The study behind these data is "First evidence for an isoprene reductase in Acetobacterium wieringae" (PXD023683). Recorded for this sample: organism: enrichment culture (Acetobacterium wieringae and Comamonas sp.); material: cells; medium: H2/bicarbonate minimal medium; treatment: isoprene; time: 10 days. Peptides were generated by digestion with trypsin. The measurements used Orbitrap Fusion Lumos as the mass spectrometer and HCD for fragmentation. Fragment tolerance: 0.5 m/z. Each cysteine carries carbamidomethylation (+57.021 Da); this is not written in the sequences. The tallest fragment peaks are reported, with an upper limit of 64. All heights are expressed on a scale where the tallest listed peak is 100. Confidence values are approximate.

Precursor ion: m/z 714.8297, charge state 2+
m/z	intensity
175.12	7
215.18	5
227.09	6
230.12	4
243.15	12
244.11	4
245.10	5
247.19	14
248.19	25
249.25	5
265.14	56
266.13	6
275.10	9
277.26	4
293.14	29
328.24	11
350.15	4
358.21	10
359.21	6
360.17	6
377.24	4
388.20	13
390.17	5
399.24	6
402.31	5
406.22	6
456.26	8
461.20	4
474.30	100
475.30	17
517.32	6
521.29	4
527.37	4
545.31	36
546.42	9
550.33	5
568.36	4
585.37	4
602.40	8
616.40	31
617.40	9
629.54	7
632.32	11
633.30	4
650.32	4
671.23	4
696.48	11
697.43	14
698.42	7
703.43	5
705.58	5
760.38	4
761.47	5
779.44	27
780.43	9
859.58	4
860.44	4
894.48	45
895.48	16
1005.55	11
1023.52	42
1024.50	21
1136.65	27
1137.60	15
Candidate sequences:
  EYLEDYAAPETK | 0.99
Modifications: none
Molecular formula: C64H93N13O24
Calculated mass: 1427.6456 Da
Cleavages seen: 9 of 11
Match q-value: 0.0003
Precursor neutral mass: 1427.645 Da
Residues the ladder does not order: E1-Y2, T11-K12
Fragment matches: 230.12 (y_2-H2O), 248.19 (y_2), 265.14 (a_2), 275.10 (b_2-H2O), 293.14 (b_2), 360.17 (y_3-NH3), 377.24 (y_3), 388.20 (b_3-H2O), 406.22 (b_3), 456.26 (y_4-H2O), 474.30 (y_4), 475.30 (y_4 M+1), 517.32 (b_4-H2O), 527.37 (y_5-H2O), 545.31 (y_5), 546.42 (y_5 M+1), 616.40 (y_6), 617.40 (y_6 M+1), 632.32 (b_5-H2O), 650.32 (b_5), 761.47 (y_7-H2O), 779.44 (y_7), 780.43 (y_7 M+1), 894.48 (y_8), 895.48 (y_8 M+1), 1005.55 (y_9-H2O), 1023.52 (y_9), 1024.50 (y_9 M+1), 1136.65 (y_10), 1137.60 (y_10 M+1)